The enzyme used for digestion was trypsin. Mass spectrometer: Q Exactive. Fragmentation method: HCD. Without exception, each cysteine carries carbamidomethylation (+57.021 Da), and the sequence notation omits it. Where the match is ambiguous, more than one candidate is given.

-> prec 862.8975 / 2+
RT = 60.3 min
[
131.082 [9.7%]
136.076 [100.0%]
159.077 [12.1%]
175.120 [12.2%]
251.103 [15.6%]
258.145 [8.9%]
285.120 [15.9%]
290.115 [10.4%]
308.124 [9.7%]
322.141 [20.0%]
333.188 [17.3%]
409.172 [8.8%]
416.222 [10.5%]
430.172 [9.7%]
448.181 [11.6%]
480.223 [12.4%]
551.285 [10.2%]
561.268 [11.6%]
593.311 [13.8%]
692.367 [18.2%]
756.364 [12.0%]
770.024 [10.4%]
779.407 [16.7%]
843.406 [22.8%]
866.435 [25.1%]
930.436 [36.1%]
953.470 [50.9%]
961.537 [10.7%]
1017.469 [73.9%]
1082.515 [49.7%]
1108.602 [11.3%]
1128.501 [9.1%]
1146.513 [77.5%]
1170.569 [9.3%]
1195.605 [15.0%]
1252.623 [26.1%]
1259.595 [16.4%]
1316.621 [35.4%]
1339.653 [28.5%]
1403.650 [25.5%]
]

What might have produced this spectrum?
* SAYSGLQ[+0.9840]SSSYLM[+15.9949]SAR, probability 99%

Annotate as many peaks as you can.
175.120 y1
333.188 y3
480.223 y4
593.311 y5
756.364 y6
843.406 y7
930.436 y8
1017.469 y9
1146.513 y10
1259.595 y11
1316.621 y12
1403.650 y13
159.077 b2
322.141 b3
409.172 b4
779.407 y7-CH4SO
866.435 y8-CH4SO
953.470 y9-CH4SO
1082.515 y10-CH4SO
1128.501 y10-H2O
1195.605 y11-CH4SO
1252.623 y12-CH4SO
1339.653 y13-CH4SO
448.181 b5-H2O
561.268 b6-H2O
131.082 a2
251.103 int. YS
258.145 int. SGL
290.115 int. YSG-H2O
308.124 int. YSG
136.076 imm Y